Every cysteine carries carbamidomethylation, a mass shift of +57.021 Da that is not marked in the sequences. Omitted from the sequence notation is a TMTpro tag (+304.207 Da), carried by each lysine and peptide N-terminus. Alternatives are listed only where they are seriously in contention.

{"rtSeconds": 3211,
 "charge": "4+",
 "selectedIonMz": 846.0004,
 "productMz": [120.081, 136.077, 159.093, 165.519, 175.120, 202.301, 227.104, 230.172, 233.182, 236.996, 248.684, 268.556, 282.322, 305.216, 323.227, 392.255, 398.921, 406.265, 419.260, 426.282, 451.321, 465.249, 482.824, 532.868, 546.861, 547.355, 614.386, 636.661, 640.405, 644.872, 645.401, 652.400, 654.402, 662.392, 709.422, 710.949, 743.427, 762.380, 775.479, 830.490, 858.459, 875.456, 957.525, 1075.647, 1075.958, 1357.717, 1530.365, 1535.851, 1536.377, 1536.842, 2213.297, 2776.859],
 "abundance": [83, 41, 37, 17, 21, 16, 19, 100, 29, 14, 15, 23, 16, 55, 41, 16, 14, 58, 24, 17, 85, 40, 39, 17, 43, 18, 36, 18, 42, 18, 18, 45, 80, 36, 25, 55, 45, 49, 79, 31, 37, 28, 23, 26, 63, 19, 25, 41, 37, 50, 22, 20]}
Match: NKLQSQLLSIEKEVDEYK [99%]
Calculated mass: 3379.9709 Da
Precursor error: +0.5 ppm
Matched intensity: 32%
Cleavages seen: 11 of 17
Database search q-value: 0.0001
Organism: Mus musculus
Measured neutral mass: 3379.972 Da
Labelled peaks: y1 (451.321) | y2 (614.386) | y3 (743.427) | y4 (858.459) | y5 (957.525) | b1 (419.260) | b2^2 (426.282) | b3^2 (482.824) | b4^2 (546.861) | b6^2 (654.402) | b7^2 (710.949) | b6-H2O^2 (645.401) | Imm-Y (136.077) | whole tag (305.216)

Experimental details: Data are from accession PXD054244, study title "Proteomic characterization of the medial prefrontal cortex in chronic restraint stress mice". Derived from Mus musculus. Experimental condition: material: medial prefrontal cortex. The protein sample was treated with trypsin for digestion. MS used: Orbitrap Fusion Lumos.